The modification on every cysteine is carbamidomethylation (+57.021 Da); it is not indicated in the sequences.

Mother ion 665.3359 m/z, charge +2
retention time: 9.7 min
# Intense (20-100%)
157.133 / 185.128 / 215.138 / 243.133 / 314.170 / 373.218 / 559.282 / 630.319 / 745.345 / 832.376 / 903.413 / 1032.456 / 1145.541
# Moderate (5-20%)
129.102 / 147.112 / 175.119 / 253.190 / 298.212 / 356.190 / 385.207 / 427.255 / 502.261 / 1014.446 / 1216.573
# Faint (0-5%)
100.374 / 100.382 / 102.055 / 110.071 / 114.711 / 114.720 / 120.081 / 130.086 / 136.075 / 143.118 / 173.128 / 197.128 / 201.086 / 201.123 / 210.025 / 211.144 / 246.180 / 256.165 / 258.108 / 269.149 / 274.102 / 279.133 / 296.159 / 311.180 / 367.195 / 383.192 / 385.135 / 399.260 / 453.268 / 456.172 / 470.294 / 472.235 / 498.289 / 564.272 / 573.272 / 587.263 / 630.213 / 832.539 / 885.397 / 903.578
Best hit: LAIEASDAGEPTR (0.99)
PTMs: none | Chemical formula: C55H92N16O22 | Error: +0.0 ppm | Share of listed intensity explained: 89% | Backbone bonds with an ion: 11 of 12 | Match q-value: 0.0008 | Protein match: PH domain-containing protein DDB_G0274775 (DDB_G0274775, Q86IV4) | Order not shown by the fragments: P11-T12
Labelled peaks:
903.41  y_9+
1032.46  y_10+
185.13  b_2+
832.38  y_8+
630.32  y_6+
373.22  y_3+
157.13  a_2+
243.13  internal IE
559.28  y_5+
745.35  y_7+
314.17  internal AIE
1145.54  y_11+
215.14  internal IE-CO
298.21  b_3+
385.21  internal AIEA
1014.45  y_10-H2O+
1216.57  y_12+
427.26  b_4+
356.19  y_3-NH3+
175.12  y_1+
502.26  y_4+
296.16  internal AIE-H2O
201.09  internal EA
399.26  a_4+
573.27  y_11++
885.40  y_9-H2O+
102.06  imm(E)
564.27  y_11-H2O++
498.29  b_5+
274.10  internal ASD
470.29  a_5+
258.11  internal AGE

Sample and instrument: The study covers Dictyostelium discoideum and Salmonella enterica subsp. enterica serovar Typhimurium str. 14028S. Vacuole-enriched fractions run on NuPAGE 4-12% gel, each lane cut into 10 slices, reduced, alkylated, in-gel trypsin digestion, C18 desalting; nano-LC (EASY-nLC 1000, 15 cm C18, 30 min gradient) on Q Exactive Plus, DDA top-10 HCD. Experimental condition: fraction: gel slice 5. Cleavage enzyme: trypsin. The technique used to fragment the peptides was HCD.